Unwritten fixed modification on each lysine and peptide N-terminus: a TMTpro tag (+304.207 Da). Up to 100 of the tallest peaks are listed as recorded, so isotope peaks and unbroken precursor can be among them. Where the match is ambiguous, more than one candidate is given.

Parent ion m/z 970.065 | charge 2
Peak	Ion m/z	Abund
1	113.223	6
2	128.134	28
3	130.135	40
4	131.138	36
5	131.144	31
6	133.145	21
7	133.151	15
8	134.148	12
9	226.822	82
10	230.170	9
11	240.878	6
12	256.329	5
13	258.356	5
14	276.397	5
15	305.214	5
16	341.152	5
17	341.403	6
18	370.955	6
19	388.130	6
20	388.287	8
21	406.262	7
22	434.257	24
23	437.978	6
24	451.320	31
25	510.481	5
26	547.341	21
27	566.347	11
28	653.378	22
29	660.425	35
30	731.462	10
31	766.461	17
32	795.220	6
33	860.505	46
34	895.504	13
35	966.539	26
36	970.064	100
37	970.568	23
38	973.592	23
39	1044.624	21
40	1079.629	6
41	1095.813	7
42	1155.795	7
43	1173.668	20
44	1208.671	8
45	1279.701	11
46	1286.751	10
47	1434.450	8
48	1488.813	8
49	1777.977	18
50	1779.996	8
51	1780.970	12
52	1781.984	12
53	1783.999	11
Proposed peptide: ELLAEIAELSDK
How sure: 0.99
Modified residues: only the fixed ones | Elemental formula: C74[13C]14H149N15[15N]4O28 | Monoisotopic mass: 1938.1171 Da | Backbone bonds with an ion: 11 of 11 | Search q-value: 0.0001
Fragment matches: 128.134 is reporter | 130.135 is reporter | 131.138 is reporter | 131.144 is reporter | 133.145 is reporter | 133.151 is reporter | 134.148 is reporter | 305.214 is intact tag | 406.262 is a1 | 434.257 is b1 | 451.320 is y1 | 547.341 is b2 | 566.347 is y2 | 653.378 is y3 | 660.425 is b3 | 731.462 is b4 | 766.461 is y4 | 860.505 is b5 | 895.504 is y5 | 966.539 is y6 | 970.064 is precursor²⁺ | 970.568 is precursor²⁺ isotope | 973.592 is b6 | 1044.624 is b7 | 1079.629 is y7 | 1173.668 is b8 | 1208.671 is y8 | 1279.701 is y9 | 1286.751 is b9 | 1488.813 is b11

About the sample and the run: The enzyme used for digestion was trypsin. What were the spectra measured on? Orbitrap Fusion Lumos.